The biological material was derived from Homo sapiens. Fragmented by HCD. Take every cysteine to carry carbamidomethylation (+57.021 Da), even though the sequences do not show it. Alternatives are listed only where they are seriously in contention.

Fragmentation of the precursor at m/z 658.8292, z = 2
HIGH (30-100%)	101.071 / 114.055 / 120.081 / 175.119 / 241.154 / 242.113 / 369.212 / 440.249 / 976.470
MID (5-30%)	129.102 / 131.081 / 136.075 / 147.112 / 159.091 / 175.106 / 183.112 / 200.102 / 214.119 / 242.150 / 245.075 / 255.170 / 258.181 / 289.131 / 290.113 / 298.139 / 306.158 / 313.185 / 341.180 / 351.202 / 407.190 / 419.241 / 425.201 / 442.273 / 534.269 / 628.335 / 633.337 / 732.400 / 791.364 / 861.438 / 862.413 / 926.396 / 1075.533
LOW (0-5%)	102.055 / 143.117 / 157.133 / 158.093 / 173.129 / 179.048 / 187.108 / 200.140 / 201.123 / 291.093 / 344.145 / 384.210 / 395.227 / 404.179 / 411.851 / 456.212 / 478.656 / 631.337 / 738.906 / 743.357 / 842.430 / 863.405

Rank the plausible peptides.
(ac)-AQVDEVVDIMR [almost certain, 99%]

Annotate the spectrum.
imm(Q) at 101.071 | imm(E) at 102.055 | b1 at 114.055 | y1-NH3 at 158.093 | y1 at 175.119 | a2 at 214.119 | b2 at 242.113 | y2-NH3 at 289.131 | y2 at 306.158 | a3 at 313.185 | b3 at 341.180 | internal-VDE at 344.145 | y3 at 419.241 | b4 at 456.212 | y4 at 534.269 | y5 at 633.337 | y6 at 732.400 | y7 at 861.438 | y8 at 976.470 | y9 at 1075.533

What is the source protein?
Vesicle-associated membrane protein 2 (VAMP2, P63027), residues 37 to 47.

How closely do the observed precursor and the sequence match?
Referenced to the computed m/z of 658.8294, the error is -0.3 ppm.

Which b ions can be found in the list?
b1, b2, b3 and b4.